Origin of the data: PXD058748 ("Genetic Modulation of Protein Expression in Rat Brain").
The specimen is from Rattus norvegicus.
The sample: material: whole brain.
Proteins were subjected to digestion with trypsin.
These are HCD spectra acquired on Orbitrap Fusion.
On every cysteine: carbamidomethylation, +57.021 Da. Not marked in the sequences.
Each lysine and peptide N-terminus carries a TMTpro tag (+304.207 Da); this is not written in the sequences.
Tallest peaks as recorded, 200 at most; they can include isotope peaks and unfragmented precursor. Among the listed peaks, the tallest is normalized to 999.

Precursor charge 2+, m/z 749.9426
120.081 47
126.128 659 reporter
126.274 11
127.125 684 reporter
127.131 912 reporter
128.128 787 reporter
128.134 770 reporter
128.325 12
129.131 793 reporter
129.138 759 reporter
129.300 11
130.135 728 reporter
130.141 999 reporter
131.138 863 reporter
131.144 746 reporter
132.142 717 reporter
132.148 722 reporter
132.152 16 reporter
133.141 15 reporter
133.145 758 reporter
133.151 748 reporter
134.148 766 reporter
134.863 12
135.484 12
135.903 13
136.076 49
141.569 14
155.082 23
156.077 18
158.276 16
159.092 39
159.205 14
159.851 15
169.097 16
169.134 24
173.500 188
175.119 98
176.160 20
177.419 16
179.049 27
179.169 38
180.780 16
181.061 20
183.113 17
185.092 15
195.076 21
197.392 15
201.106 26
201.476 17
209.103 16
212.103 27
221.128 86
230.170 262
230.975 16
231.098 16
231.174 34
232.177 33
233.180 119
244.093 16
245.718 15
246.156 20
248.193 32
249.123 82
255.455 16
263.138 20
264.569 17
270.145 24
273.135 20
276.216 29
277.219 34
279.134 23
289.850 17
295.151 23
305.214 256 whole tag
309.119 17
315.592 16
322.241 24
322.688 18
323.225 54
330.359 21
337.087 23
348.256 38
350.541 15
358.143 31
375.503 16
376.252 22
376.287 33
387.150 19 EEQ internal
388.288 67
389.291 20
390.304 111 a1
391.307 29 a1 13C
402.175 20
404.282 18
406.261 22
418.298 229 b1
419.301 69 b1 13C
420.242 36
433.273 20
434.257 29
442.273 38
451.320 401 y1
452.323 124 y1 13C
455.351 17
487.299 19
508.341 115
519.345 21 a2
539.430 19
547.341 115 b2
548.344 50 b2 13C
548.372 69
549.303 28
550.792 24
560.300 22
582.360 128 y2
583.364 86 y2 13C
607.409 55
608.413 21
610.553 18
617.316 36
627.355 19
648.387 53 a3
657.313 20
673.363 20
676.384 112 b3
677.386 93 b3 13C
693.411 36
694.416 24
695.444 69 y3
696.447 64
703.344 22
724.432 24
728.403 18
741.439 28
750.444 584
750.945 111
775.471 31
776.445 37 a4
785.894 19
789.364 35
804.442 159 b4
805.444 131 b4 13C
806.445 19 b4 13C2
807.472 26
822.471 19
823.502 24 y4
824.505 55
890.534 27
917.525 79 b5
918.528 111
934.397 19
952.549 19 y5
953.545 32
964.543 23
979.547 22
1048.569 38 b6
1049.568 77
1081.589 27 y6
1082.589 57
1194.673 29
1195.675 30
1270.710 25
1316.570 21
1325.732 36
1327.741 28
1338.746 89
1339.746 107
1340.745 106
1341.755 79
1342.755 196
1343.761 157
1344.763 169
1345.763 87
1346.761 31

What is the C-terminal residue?
Lysine (K).

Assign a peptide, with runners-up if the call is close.
* LEEQLMK | 99%

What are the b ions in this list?
b1, b2, b3, b4, b5 and b6.

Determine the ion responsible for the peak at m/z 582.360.
Ion y2 is the peak at m/z 582.360: the last 2 residues (MK), charge 1+.

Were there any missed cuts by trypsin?
None.